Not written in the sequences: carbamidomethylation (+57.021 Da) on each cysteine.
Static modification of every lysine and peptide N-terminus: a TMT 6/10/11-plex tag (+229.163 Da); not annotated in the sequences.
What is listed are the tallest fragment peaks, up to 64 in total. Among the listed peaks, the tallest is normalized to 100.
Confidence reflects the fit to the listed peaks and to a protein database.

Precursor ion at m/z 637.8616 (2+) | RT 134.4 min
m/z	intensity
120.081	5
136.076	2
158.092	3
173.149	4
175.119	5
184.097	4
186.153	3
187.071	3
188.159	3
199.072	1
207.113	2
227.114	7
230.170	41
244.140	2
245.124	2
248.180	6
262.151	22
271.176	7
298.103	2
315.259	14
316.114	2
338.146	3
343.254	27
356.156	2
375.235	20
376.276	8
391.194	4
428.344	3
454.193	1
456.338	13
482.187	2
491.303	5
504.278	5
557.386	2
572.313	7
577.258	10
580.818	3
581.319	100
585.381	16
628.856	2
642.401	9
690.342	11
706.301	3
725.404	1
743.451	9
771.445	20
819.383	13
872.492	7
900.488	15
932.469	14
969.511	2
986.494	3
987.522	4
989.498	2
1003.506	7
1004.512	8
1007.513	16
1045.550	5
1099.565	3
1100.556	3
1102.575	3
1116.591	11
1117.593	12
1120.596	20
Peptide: LLEGEESRL, about even; alternatively LLEGEESRI, about even
I/L variants: identical fragment masses.
Interpreted peaks, taking the likeliest candidate: 230.170: intact tag | 271.176: y2-NH3 | 298.103: EGE-H2O internal | 315.259: a1 | 316.114: EGE internal | 343.254: b1 | 375.235: y3 | 428.344: a2 | 456.338: b2 | 504.278: y4 | 557.386: a3 | 572.313: b8++ | 585.381: b3 | 628.856: precursor-H2O++ | 642.401: b4 | 690.342: y6 | 743.451: a5 | 771.445: b5 | 819.383: y7 | 872.492: a6 | 900.488: b6 | 932.469: y8 | 969.511: b7-H2O | 987.522: b7

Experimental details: Sample from Homo sapiens. Recorded for this sample: material: lung tissue; clinical group: never-smoker lung adenocarcinoma without EGFR or ALK alteration; extract: tryptic peptides, high-pH reversed-phase fraction, global proteome; fraction: 1. Digestion: trypsin. Instrument: Q Exactive (fragmentation by HCD).